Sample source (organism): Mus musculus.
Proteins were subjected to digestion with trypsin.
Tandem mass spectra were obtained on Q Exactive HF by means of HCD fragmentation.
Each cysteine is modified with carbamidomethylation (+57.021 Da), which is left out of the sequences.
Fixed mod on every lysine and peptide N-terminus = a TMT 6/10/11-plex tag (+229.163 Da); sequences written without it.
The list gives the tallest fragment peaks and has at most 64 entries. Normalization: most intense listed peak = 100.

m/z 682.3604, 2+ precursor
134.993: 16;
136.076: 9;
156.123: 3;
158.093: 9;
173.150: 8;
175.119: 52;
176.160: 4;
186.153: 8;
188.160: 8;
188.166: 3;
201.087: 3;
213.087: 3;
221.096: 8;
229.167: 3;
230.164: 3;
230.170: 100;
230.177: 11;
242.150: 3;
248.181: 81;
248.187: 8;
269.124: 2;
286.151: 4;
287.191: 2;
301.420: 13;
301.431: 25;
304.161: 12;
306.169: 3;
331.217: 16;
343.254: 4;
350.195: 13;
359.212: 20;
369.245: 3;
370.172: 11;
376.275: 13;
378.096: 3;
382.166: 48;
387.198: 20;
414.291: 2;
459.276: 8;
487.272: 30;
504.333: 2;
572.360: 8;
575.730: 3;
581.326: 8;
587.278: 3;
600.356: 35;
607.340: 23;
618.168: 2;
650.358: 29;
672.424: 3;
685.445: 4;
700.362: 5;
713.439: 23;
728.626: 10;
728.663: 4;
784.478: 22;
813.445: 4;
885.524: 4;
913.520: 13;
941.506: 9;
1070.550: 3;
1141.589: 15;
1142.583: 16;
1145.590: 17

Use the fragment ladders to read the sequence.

Precursor record: m/z 682.3604 | charge 2+ | neutral mass 1362.706 Da.

b series, read from the N-terminus, starting from a proton (1.007):
b1 359.212: +358.205 = E with the terminal +229.16
b2 487.272: +128.060 = Q
b3 600.356: +113.084 = L/I
b4 713.439: +113.083 = L/I
b5 784.478: +71.039 = A
b6 913.520: +129.042 = E
Step from the last b ion to MH+ less water: 432.18 = a gap, left open

So far the sequence reads EQLLAE[432.18], with masses in place of the unread parts. Any L could be I.

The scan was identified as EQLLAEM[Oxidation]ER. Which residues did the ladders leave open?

432.18 Da is M[Oxidation]ER, whose residues add up to 432.179.
Its calculated mass is 1362.702 Da, and the precursor gives 1362.706.

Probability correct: 99%
Ion assignments: [(158.09, "y1-NH3"), (175.12, "y1"), (230.17, "cleaved tag"), (286.15, "y2-H2O"), (304.16, "y2"), (331.22, "a1"), (359.21, "b1"), (387.20, "y3-CH4SO"), (459.28, "a2"), (487.27, "b2"), (572.36, "a3"), (587.28, "y5-CH4SO"), (600.36, "b3"), (650.36, "parent-CH4SO^2"), (685.45, "a4"), (700.36, "y6-CH4SO"), (713.44, "b4"), (784.48, "b5"), (813.45, "y7-CH4SO"), (885.52, "a6"), (913.52, "b6"), (941.51, "y8-CH4SO")]